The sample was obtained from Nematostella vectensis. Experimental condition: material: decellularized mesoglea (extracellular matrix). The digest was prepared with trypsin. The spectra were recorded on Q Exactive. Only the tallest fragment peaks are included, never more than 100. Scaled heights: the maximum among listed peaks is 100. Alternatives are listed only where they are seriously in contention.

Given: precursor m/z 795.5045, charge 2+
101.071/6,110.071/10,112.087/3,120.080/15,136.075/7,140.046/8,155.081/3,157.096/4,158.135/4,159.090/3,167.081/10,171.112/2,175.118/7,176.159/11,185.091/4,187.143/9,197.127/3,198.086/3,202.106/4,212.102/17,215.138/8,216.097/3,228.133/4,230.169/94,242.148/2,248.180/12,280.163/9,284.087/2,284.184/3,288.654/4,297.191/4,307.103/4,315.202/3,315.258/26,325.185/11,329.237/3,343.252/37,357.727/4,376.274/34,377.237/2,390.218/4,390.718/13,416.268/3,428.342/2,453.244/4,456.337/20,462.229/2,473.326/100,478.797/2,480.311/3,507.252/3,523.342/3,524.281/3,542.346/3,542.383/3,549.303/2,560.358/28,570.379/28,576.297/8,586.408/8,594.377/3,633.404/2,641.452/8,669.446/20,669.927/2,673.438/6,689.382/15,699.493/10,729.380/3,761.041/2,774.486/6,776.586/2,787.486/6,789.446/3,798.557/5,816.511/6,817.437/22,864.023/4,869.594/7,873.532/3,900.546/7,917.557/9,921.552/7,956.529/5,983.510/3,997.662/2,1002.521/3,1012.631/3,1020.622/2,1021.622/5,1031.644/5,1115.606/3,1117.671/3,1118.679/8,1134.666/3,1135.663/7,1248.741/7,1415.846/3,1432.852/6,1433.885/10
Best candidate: (tmt)-IINVFTISPK(tmt), 99%
Modified residues: a TMT 6/10/11-plex tag on the N-terminus and a TMT 6/10/11-plex tag on K10
Calculated mass: 1588.9958 Da
Mass error: -0.9 ppm
Explained intensity: 58%
Cleavages seen: 9 of 9
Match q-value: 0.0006
Observed mass: 1588.994 Da
Interpreted peaks: [(120.08, "immonium F"), (157.10, "int(SP-28)"), (167.08, "int(SP-18)"), (185.09, "int(SP)"), (187.14, "int(TI-28)"), (197.13, "int(TI-18)"), (215.14, "int(TI)"), (228.13, "int(IN)"), (230.17, "intact tag"), (315.26, "a1"), (343.25, "b1"), (376.27, "y1"), (428.34, "a2"), (456.34, "b2"), (462.23, "int(NVFT)"), (473.33, "y2"), (542.35, "y3-18"), (542.38, "a3"), (560.36, "y3"), (570.38, "b3"), (641.45, "a4"), (669.45, "b4"), (673.44, "y4"), (774.49, "y5"), (816.51, "b5"), (917.56, "b6"), (921.55, "y6"), (1012.63, "b7-18"), (1020.62, "y7"), (1117.67, "b8"), (1134.67, "y8")]